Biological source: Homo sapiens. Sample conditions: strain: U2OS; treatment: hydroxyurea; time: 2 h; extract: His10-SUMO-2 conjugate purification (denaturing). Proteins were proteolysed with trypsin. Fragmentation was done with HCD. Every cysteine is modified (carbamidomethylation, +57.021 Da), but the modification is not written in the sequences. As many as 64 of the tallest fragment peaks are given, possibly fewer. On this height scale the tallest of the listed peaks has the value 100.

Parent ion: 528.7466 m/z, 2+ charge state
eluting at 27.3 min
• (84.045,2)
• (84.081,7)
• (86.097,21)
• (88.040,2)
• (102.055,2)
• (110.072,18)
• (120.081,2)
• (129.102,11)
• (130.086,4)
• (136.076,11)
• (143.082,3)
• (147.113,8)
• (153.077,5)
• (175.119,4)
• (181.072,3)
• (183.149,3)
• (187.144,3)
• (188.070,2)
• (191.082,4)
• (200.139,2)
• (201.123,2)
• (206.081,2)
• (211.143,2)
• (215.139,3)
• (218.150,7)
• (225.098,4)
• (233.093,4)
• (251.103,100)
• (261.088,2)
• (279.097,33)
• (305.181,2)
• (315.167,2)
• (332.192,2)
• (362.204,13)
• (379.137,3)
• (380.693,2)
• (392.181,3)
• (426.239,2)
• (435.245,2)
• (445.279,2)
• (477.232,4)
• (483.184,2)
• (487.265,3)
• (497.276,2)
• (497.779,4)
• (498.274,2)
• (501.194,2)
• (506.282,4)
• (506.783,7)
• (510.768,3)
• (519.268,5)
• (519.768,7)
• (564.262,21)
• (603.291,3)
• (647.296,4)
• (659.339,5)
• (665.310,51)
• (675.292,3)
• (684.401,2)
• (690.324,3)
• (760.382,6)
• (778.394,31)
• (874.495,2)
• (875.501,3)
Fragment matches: 84.081 immonium K-NH3, 86.097 immonium L/I, 88.040 a_1, 129.102 y_1-H2O, 130.086 y_1-NH3, 136.076 immonium Y, 147.113 y_1, 187.144 LT-CO internal, 200.139 y_2-H2O, 201.123 y_2-NH3, 215.139 LT internal, 218.150 y_2, 251.103 a_2, 261.088 b_2-H2O, 279.097 b_2, 305.181 y_3, 362.204 y_4, 380.693 y_8-H2O^2, 392.181 b_3, 477.232 y_5, 564.262 y_6, 647.296 y_7-H2O, 665.310 y_7, 760.382 y_8-H2O, 778.394 y_8
Proposed peptide: DYLTSDGSAK
Match probability: 0.99
Elemental formula: C44H69N11O19 | Monoisotopic mass: 1055.4771 Da | Mass error: +1.4 ppm | Share of listed intensity explained: 73% | Backbone bonds with an ion: 8 of 9 | Protein: Zinc finger homeobox protein 4 (ZFHX4, Q86UP3) | Position in protein: 239-248 | Organism: Homo sapiens | Measured neutral mass: 1055.479 Da